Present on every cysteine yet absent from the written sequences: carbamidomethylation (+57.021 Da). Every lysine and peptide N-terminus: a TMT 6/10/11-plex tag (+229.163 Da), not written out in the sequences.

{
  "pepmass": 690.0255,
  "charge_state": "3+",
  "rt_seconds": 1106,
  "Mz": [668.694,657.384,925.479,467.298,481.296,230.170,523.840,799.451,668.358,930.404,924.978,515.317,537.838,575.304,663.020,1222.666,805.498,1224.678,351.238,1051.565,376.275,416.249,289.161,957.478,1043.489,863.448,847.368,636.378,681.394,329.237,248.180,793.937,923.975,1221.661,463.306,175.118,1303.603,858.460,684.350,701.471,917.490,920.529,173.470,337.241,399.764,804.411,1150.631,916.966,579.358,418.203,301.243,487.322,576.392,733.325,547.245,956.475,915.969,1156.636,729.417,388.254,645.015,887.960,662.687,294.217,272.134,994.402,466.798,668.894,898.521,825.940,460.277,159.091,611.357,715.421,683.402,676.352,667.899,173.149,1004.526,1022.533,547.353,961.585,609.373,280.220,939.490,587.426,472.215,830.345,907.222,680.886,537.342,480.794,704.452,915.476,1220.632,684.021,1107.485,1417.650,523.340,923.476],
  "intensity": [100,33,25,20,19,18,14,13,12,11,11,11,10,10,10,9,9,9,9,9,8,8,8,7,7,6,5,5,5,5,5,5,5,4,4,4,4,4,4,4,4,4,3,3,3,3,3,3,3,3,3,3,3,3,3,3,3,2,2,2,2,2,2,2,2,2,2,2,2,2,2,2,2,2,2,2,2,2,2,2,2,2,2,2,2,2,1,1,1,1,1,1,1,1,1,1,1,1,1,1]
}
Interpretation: KNPYIM[Oxidation]NWEENR (prob. 99%)
Mods: oxidation on M6
Chemical formula: C86[13C]8H144N22[15N]2O26S
Calculated monoisotopic mass: 2067.0613 Da
Mass error: -3.2 ppm
Share of listed intensity explained: 39%
Neutral mass: 2067.055 Da
Residues whose order the peaks leave open: none
Fragment annotation:
m/z 175.118: y1+
m/z 289.161: y2+
m/z 418.203: y3+
m/z 547.245: y4+
m/z 733.325: y5+
m/z 847.368: y6+
m/z 994.402: y7+
m/z 1107.485: y8+
m/z 587.426: b1+
m/z 294.217: b1++
m/z 701.471: b2+
m/z 351.238: b2++
m/z 399.764: b3++
m/z 961.585: b4+
m/z 481.296: b4++
m/z 537.838: b5++
m/z 611.357: b6++
m/z 825.940: b9++
m/z 272.134: y2-NH3+
m/z 830.345: y6-NH3+
m/z 930.404: y7-CH4SO+
m/z 1043.489: y8-CH4SO+
m/z 1303.603: y10-CH4SO+
m/z 1417.650: y11-CH4SO+
m/z 668.694: parent-CH4SO+++
m/z 684.021: parent-H2O+++
m/z 684.350: parent-NH3+++
m/z 159.091: immonium W
m/z 230.170: tag ion

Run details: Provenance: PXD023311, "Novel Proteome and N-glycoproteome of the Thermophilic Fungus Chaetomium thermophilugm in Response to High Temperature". Species sampled: Thermochaetoides thermophila. The sample was digested using trypsin. The instrument in this experiment was Q Exactive Plus; ions were fragmented by HCD.